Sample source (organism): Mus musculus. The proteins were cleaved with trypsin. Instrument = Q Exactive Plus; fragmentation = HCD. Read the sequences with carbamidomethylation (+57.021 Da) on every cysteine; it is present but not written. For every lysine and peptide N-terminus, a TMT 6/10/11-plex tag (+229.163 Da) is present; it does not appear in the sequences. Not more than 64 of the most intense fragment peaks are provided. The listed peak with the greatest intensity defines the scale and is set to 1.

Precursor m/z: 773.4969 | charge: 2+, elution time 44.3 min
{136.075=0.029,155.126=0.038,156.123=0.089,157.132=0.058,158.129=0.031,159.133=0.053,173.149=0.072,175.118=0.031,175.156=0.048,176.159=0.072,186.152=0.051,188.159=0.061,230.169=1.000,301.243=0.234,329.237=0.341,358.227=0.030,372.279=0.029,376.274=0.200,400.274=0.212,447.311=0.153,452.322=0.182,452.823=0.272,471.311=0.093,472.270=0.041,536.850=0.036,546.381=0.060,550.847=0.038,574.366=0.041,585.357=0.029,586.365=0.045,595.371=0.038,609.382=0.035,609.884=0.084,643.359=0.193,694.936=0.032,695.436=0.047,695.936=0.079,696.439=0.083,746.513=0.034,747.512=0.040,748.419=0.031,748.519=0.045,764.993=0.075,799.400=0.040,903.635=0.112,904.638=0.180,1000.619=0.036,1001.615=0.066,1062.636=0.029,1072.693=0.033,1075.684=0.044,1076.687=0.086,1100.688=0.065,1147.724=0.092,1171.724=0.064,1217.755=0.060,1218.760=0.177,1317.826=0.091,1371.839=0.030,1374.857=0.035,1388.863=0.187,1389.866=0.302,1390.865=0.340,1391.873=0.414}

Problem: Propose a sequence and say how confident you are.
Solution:
1. VAAGDKVAK [very high, 99%]

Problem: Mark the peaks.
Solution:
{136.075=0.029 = ?,155.126=0.038 = ?,156.123=0.089 = ?,157.132=0.058 = ?,158.129=0.031 = ?,159.133=0.053 = ?,173.149=0.072 = ?,175.118=0.031 = ?,175.156=0.048 = ?,176.159=0.072 = ?,186.152=0.051 = ?,188.159=0.061 = ?,230.169=1.000 = tag ion,301.243=0.234 = a1,329.237=0.341 = b1,358.227=0.030 = ?,372.279=0.029 = a2,376.274=0.200 = y1,400.274=0.212 = b2,447.311=0.153 = y2,452.322=0.182 = y4^2,452.823=0.272 = ?,471.311=0.093 = b3,472.270=0.041 = ?,536.850=0.036 = ?,546.381=0.060 = y3,550.847=0.038 = ?,574.366=0.041 = ?,585.357=0.029 = ?,586.365=0.045 = ?,595.371=0.038 = ?,609.382=0.035 = y8^2,609.884=0.084 = ?,643.359=0.193 = b5,694.936=0.032 = ?,695.436=0.047 = ?,695.936=0.079 = ?,696.439=0.083 = ?,746.513=0.034 = ?,747.512=0.040 = ?,748.419=0.031 = ?,748.519=0.045 = ?,764.993=0.075 = ?,799.400=0.040 = ?,903.635=0.112 = y4,904.638=0.180 = ?,1000.619=0.036 = b6,1001.615=0.066 = ?,1062.636=0.029 = ?,1072.693=0.033 = ?,1075.684=0.044 = y6,1076.687=0.086 = ?,1100.688=0.065 = ?,1147.724=0.092 = ?,1171.724=0.064 = ?,1217.755=0.060 = y8,1218.760=0.177 = ?,1317.826=0.091 = ?,1371.839=0.030 = ?,1374.857=0.035 = ?,1388.863=0.187 = ?,1389.866=0.302 = ?,1390.865=0.340 = ?,1391.873=0.414 = ?}

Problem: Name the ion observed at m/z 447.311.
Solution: Peak at m/z 447.311, assigned y2: the last 2 residues (AK), charge 1+.

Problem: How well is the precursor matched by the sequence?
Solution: Since the calculated m/z is 773.5002, the error works out to -4.3 ppm.